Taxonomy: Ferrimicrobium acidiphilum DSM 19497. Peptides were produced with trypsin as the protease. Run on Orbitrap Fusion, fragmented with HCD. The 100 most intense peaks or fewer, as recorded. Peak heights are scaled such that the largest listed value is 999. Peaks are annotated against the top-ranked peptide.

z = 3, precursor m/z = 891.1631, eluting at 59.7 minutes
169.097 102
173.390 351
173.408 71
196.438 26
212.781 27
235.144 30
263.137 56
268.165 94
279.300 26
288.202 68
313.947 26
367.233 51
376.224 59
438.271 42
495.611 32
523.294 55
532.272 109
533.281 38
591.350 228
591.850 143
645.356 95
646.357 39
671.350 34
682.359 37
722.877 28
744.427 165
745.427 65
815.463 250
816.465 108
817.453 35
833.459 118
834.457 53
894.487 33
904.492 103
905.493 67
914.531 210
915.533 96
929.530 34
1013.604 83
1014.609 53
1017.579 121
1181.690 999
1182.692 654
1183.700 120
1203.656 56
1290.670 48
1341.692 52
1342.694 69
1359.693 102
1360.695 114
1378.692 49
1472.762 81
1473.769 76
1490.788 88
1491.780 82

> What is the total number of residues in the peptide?
Residue count: 26.

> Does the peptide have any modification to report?
Nope.

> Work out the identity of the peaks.
y2 +LR	288.20
y4 +ED	532.27
y5 +L	645.36
y6 +V	744.43
y7 +A	815.46
y8 +V	914.53
y9 +V	1013.60
y11 +PA	1181.69
y11++	591.35
b2 +VY	263.14
b3 +L	376.22
b4 +F	523.29
b8	833.46
b9 +A	904.49
b10 +L	1017.58
b12 +GE	1203.66
b13 +S	1290.67
b15 +SI	1490.79
b14-H2O	1359.69
b15-H2O	1472.76
a2	235.14
internal PA	169.10
internal PAV	268.17
internal PAVV	367.23
internal PGVAL	438.27
y11++ isotope	591.85
y5 isotope	646.36
y6 isotope	745.43
y7 isotope	816.47
b8 isotope	834.46
b9 isotope	905.49
y8 isotope	915.53
y9 isotope	1014.61
y11 isotope	1182.69
y11 2nd isotope	1183.70
b14-H2O isotope	1360.70
b15-H2O isotope	1473.77
b15 isotope	1491.78

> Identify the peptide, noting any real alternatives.
VYLFGPGVALGESSIPAVVAVLEDLR (99%)

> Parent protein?
DsrE/DsrF-like family protein (FEAC_21730, A0A0D8FUZ8), residues 38 to 63.

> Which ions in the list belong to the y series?
y2, y4, y5, y6, y7, y8, y9 and y11.

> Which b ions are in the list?
b2, b3, b4, b8, b9, b10, b12, b13 and b15.

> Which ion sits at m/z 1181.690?
m/z 1181.690 = y11; the last 11 residues (PAVVAVLEDLR), charge 1+.